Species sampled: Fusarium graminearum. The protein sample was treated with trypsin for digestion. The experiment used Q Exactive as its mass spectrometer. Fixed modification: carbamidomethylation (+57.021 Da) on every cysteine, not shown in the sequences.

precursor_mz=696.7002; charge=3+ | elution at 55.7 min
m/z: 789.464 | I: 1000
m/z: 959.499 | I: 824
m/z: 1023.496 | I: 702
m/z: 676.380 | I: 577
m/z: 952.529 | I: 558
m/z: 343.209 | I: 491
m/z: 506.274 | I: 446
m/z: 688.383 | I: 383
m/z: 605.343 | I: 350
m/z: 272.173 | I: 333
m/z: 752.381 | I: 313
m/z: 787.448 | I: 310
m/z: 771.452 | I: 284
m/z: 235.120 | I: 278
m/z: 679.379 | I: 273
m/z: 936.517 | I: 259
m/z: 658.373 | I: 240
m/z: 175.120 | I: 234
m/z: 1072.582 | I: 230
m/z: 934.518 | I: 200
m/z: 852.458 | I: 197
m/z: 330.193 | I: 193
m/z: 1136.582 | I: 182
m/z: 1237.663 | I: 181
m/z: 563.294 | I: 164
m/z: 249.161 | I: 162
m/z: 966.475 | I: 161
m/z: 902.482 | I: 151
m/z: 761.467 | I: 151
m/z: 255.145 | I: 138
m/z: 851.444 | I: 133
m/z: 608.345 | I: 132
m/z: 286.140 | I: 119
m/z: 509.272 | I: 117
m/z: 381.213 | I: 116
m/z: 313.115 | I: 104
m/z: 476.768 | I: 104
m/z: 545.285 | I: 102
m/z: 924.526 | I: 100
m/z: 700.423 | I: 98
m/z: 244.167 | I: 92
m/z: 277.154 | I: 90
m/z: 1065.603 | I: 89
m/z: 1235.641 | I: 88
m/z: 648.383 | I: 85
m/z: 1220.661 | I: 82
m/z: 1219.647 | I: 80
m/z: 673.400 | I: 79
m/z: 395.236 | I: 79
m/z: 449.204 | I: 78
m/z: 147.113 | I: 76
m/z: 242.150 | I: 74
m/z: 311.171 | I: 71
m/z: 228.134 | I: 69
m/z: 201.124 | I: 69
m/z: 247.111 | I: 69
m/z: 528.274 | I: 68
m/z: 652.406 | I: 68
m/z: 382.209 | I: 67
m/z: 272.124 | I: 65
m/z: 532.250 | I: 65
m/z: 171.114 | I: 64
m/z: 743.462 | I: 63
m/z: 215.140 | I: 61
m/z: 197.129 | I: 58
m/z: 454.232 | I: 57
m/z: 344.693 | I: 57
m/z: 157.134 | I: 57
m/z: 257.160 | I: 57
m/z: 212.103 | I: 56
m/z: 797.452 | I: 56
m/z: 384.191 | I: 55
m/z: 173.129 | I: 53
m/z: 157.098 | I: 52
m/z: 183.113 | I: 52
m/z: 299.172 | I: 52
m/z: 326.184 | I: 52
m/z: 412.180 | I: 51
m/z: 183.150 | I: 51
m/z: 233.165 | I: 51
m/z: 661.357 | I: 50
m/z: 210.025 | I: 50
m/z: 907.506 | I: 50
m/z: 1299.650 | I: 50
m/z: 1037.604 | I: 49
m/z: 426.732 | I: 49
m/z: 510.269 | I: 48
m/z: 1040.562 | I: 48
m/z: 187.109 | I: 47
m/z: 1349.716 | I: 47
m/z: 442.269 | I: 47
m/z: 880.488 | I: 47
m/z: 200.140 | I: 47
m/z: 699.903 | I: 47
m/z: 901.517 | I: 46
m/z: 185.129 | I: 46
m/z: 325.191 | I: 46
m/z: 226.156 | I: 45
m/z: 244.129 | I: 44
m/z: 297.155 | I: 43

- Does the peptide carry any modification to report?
  Yes, list oxidation on M14.

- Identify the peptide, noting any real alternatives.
  HPLGGTILYLGDVM(+15.99)VYAPR (almost certain)

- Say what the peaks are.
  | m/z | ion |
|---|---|
| 175.120 | y1 |
| 272.173 | y2 |
| 343.209 | y3 |
| 506.274 | y4 |
| 605.343 | y5 |
| 752.381 | y6 |
| 851.444 | y7 |
| 966.475 | y8 |
| 1023.496 | y9 |
| 1136.582 | y10 |
| 1299.650 | y11 |
| 235.120 | b2 |
| 563.294 | b6 |
| 676.380 | b7 |
| 789.464 | b8 |
| 395.236 | b8^2 |
| 952.529 | b9 |
| 476.768 | b9^2 |
| 1065.603 | b10 |
| 1237.663 | b12 |
| 255.145 | y2-17 |
| 326.184 | y3-17 |
| 688.383 | y6-64 |
| 787.448 | y7-64 |
| 902.482 | y8-64 |
| 959.499 | y9-64 |
| 1072.582 | y10-64 |
| 1235.641 | y11-64 |
| 330.193 | b3-18 |
| 545.285 | b6-18 |
| 658.373 | b7-18 |
| 771.452 | b8-18 |
| 934.518 | b9-18 |
| 1219.647 | b12-18 |
| 648.383 | a7 |
| 761.467 | a8 |
| 171.114 | internal-LG |
| 197.129 | internal-TI-18 |
| 215.140 | internal-TI |
| 228.134 | internal-LGG |
| 247.111 | internal-VM(+15.99) |
| 249.161 | internal-LY-28 |
| 272.124 | internal-GDV |
| 277.154 | internal-LY |
| 286.140 | internal-LGD |
| 449.204 | internal-YLGD |

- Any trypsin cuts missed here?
  Zero missed sites.

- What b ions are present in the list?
  b2, b6, b7, b8, b9, b10 and b12.

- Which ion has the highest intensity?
  What appears at m/z 789.464 is b8, namely the first 8 residues (HPLGGTIL), charge 1+.